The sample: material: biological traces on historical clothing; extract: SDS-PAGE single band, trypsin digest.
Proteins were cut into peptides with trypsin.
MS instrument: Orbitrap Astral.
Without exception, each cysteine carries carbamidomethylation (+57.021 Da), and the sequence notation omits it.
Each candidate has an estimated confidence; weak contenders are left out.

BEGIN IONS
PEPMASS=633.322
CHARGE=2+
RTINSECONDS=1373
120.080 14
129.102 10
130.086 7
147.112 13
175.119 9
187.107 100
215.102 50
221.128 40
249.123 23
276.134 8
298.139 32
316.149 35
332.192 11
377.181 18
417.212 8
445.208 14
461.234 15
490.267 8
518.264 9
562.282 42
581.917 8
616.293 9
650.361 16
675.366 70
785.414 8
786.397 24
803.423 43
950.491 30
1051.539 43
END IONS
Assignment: DVTFQLTENAK
Confidence: 99%
Other possibilities: none close
Modified residues: none | Chemical formula: C55H88N14O20 | Bonds covered: 8 of 10 | Precursor neutral mass: 1264.629 Da | Order not shown by the fragments: D1-V2, N9-A10
Annotation: 147.112 y1 +K | 332.192 y3 +NA | 461.234 y4 +E | 562.282 y5 +T | 675.366 y6 +L | 803.423 y7 +Q | 950.491 y8 +F | 1051.539 y9 +T | 215.102 b2 +DV | 316.149 b3 +T | 129.102 y1-H2O | 130.086 y1-NH3 | 785.414 y7-H2O | 786.397 y7-NH3 | 298.139 b3-H2O | 445.208 b4-H2O | 187.107 a2 | 221.128 int. TF-CO | 249.123 int. TF | 276.134 int. FQ | 377.181 int. TFQ | 490.267 int. TFQL | 120.080 Imm-F